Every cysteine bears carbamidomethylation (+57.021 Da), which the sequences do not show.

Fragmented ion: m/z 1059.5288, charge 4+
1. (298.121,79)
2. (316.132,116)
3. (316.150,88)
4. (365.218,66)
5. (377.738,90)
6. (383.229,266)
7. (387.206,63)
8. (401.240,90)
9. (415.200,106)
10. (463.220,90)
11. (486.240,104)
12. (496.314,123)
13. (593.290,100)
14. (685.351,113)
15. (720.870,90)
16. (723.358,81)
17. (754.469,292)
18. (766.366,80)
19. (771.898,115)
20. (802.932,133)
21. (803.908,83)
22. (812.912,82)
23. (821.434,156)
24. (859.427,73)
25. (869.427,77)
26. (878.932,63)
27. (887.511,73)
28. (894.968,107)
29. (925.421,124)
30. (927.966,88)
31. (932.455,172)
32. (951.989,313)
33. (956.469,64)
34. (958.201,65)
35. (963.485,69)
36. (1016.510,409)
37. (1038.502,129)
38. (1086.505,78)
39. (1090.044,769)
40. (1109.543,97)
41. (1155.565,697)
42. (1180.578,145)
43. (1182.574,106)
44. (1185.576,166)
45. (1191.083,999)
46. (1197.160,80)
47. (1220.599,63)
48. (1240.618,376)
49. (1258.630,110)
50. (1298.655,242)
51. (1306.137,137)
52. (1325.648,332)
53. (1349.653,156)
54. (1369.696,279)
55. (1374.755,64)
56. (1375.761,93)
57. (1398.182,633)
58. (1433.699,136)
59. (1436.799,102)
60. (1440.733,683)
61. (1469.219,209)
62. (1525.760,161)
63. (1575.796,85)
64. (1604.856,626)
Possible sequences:
  FLSDLVNCHVIAAPSMVAMFENFVSVTQEEDVPQVRR: 99%
PTMs: only the fixed ones
Elemental formula: C186H292N50O57S3
Mass error: +5.0 ppm
Bond coverage: 20 of 36
Protein: Nuclear cap-binding protein subunit 1 (NCBP1, Q09161)
Residues: 130-166
Protein's organism: Homo sapiens
Observed mass: 4234.086 Da
Order not fixed by the main ion series: F1-L2, S3-D4, V6-H9, S25-D31, V32-R37
Peak assignments: 298.121 (int PSM-H2O), 316.132 (int PSM), 316.150 (int LSD), 377.738 (y6^2), 415.200 (int PSMV), 463.220 (b4), 486.240 (int PSMVA), 593.290 (b10^2), 685.351 (b12^2), 720.870 (b13^2), 754.469 (y6), 771.898 (y13^2), 803.908 (b15-H2O^2), 812.912 (b15^2), 821.434 (y14^2), 869.427 (b16-H2O^2), 894.968 (y15^2), 927.966 (b17^2), 932.455 (y24^3), 951.989 (y16^2), 963.485 (b18^2), 1016.510 (y17^2), 1086.505 (b9), 1090.044 (y18^2), 1155.565 (y19^2), 1182.574 (y20-NH3^2), 1185.576 (b10), 1191.083 (y20^2), 1220.599 (y32^3), 1240.618 (y21^2), 1298.655 (b11), 1306.137 (y22^2), 1325.648 (y35^3), 1349.653 (y23^2), 1369.696 (b12), 1398.182 (y24^2), 1433.699 (y25^2), 1440.733 (b13), 1469.219 (y26^2), 1525.760 (y27^2)

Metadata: Sample species: Homo sapiens. Experimental condition: strain: HEK293T; material: cells; treatment: MAGED2 R446C bait; genotype: MAGED2 R446C. The enzyme used for digestion was trypsin. The experiment used HCD for fragmentation.